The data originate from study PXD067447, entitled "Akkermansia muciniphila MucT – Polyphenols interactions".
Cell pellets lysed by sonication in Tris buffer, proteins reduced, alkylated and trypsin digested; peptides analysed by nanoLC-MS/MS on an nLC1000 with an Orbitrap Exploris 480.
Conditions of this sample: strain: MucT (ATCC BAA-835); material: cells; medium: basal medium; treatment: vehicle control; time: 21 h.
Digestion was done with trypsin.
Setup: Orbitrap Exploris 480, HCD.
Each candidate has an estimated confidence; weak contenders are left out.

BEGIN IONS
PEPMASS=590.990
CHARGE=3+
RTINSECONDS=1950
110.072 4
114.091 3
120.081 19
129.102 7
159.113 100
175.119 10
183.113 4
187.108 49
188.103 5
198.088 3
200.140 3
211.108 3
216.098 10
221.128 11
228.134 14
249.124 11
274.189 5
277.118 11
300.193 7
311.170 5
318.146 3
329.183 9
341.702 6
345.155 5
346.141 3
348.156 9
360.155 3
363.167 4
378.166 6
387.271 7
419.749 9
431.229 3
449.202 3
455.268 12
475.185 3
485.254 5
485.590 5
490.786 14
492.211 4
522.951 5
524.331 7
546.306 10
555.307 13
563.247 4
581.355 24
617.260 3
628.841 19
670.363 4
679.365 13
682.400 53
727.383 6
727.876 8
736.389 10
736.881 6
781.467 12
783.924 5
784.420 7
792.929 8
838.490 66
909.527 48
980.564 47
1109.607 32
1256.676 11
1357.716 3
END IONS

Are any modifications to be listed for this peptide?
Modifications to report: none.

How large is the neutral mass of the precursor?
The expression (m/z − 1.00728) × 3 evaluates to 1769.948 Da.

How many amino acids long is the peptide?
17 amino acid residues.

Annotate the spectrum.
175.119 = y1 +R, 274.189 = y2 +V, 387.271 = y3 +L, 524.331 = y4 +H, 581.355 = y5 +G, 682.400 = y6 +T, 341.702 = y6++, 781.467 = y7 +V, 838.490 = y8 +G, 419.749 = y8++, 909.527 = y9 +A, 455.268 = y9++, 980.564 = y10 +A, 490.786 = y10++, 1109.607 = y11 +E, 555.307 = y11++, 1256.676 = y12 +F, 628.841 = y12++, 1357.716 = y13 +T, 679.365 = y13++, 736.389 = y14++ +N, 792.929 = y15++ +L, 187.108 = b2 +SV, 300.193 = b3 +L, 546.306 = y11-H2O++, 670.363 = y13-H2O++, 727.383 = y14-H2O++, 727.876 = y14-NH3++, 783.924 = y15-H2O++, 784.420 = y15-NH3++, 159.113 = a2, 188.103 = int. NT-CO, 198.088 = int. NT-H2O, 200.140 = int. LN-CO, 216.098 = int. NT, 221.128 = int. TF-CO, 228.134 = int. LN, 249.124 = int. TF, 277.118 = int. FE, 311.170 = int. LNT-H2O, 329.183 = int. LNT, 345.155 = int. NTF-H2O, 348.156 = int. FEA, 360.155 = int. TFE-H2O, 363.167 = int. NTF, 378.166 = int. TFE, 449.202 = int. TFEA, 492.211 = int. NTFE, 110.072 = imm(H), 120.081 = imm(F)

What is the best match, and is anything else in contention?
SVLNTFEAAGVTGHLVR
Match confidence: 0.99

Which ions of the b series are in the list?
b2 and b3.

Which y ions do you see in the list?
y1, y2, y3, y4, y5, y6, y7, y8, y9, y10, y11, y12, y13, y14 and y15.